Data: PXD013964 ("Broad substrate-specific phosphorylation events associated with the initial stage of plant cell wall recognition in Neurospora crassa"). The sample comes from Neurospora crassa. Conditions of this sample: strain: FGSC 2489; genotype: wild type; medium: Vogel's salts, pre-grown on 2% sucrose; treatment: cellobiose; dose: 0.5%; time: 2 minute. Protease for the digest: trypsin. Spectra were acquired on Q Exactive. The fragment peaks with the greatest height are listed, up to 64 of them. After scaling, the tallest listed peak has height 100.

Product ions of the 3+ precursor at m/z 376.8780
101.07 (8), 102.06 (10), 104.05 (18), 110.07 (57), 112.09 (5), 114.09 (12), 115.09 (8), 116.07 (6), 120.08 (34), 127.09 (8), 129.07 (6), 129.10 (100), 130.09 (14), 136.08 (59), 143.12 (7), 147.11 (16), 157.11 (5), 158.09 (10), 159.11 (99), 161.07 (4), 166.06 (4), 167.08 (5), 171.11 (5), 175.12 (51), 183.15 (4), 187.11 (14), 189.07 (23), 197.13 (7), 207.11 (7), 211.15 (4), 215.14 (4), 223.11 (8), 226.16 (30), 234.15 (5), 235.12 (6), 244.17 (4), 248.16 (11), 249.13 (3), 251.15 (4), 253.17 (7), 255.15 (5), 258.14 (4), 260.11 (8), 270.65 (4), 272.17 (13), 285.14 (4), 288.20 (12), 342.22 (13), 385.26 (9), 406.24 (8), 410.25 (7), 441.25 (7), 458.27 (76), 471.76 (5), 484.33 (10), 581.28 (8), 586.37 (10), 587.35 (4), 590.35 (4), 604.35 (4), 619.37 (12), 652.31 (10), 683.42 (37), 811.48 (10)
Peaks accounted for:
mz,ion
104.05,imm M
112.09,imm R-NH3
157.11,y1-H2O
158.09,y1-NH3
159.11,a2
175.12,y1
187.11,b2
260.11,int MGA
342.22,y6^2
406.24,y8^2
441.25,y4-NH3
458.27,y4
471.76,y9^2
586.37,y5
683.42,y6
811.48,y8
Top candidate: SVMGAPKPSVR
Chance of being right: 0.99
Modifications: none | Chemical formula: C48H85N15O14S | Calculated monoisotopic mass: 1127.6121 Da | Mass error: +0.1 ppm | Explained intensity: 38% | Organism: Neurospora crassa | Measured neutral mass: 1127.612 Da | Order not shown by the fragments: S1-V2, G4-A5, P8-V10